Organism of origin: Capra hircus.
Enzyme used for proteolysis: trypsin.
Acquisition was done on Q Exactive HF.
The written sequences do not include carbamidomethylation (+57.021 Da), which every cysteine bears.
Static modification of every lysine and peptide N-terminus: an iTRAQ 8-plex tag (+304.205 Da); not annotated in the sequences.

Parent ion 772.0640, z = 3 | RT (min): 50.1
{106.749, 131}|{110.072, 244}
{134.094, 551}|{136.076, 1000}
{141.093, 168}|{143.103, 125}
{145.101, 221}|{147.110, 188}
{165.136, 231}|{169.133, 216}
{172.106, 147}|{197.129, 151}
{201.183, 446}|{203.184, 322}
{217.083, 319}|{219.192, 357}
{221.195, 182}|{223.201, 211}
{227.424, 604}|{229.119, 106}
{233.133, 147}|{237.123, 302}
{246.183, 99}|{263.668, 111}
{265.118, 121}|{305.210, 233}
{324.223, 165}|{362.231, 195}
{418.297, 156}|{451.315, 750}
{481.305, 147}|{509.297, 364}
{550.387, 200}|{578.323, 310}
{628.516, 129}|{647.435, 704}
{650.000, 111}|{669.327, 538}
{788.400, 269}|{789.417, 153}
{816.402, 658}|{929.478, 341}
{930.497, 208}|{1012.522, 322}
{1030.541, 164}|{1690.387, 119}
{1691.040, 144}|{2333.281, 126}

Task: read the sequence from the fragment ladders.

In neutral form, the 3+ precursor at m/z 772.0640 has a mass of 2313.170 Da.

y series, C-terminal residue first, counted from water plus a proton (19.018):
y1 451.315: +432.297 = K(+304.21)
y2 550.387: +99.072 = V
y3 647.435: +97.048 = P
From the final y ion to the whole peptide (MH+): 1666.74 = an unresolved gap

b ladder (N-terminus first), start = proton (1.007):
b1 362.231: +361.224 = G with the terminal +304.21
b2 509.297: +147.066 = F
b3 669.327: +160.030 = C(+57.02)
b4 816.402: +147.075 = F
b5 929.478: +113.076 = L/I
b6 1030.541: +101.063 = T

Joining the ladders at b 1030.541 and y 647.435: 637.21 = an unresolved gap

Putting the steps together: GFCFLT<637.21>PVK. This is not a full sequence. L stands for leucine or isoleucine, which have the same mass.

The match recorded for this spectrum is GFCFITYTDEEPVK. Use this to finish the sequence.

Gap 637.21 -> YTDEE (637.223)
Peptide mass: 2313.181 Da (calculated).

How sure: 99%
Peak identities: y(1) (451.315), y(2) (550.387), y(3) (647.435), y(3)^2 (324.223), b(1) (362.231), b(2) (509.297), b(3) (669.327), b(4) (816.402), b(5) (929.478), b(6) (1030.541), b(6)-H2O (1012.522), a(2) (481.305), a(4) (788.400), internal-PV-CO (169.133), internal-PV (197.129), internal-TD (217.083), internal-TY-CO (237.123), internal-TY (265.118), imm Y (136.076), tag ion (305.210)